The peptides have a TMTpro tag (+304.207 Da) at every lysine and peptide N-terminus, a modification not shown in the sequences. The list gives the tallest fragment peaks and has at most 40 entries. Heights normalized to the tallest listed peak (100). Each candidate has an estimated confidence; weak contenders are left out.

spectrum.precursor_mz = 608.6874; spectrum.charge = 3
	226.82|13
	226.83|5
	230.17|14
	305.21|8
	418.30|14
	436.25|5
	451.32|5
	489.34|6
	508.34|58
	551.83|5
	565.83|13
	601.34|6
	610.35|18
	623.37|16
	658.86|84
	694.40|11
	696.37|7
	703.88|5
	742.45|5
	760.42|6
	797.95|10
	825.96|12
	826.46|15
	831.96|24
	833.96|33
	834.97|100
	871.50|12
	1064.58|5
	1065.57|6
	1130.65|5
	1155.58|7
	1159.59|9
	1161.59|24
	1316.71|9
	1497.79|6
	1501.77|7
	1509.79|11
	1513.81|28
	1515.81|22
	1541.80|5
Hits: {"IANRELEAN(deam)GK": "99%"}
Modified residues: deamidation on N9; Precursor error: +0.3 ppm; Intensity explained: 41%; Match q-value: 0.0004; Precursor neutral mass: 1823.040 Da; Residues the ladder does not order: N3-R4, E5-E7
Identified fragments: {"tag ion": 305.21, "b1": 418.30, "b5-NH3 2+": 436.25, "y1": 451.32, "b2": 489.34, "y2": 508.34, "b7 2+": 565.83, "b8 2+": 601.34, "y3": 623.37, "b9 2+": 658.86, "y4": 694.40, "y10 2+": 703.88, "b4-NH3": 742.45, "b5-NH3": 871.50, "y7": 1065.57, "b7": 1130.65, "b9": 1316.71}

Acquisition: Proteolytic enzyme: trypsin. Instrument = Orbitrap Fusion Lumos.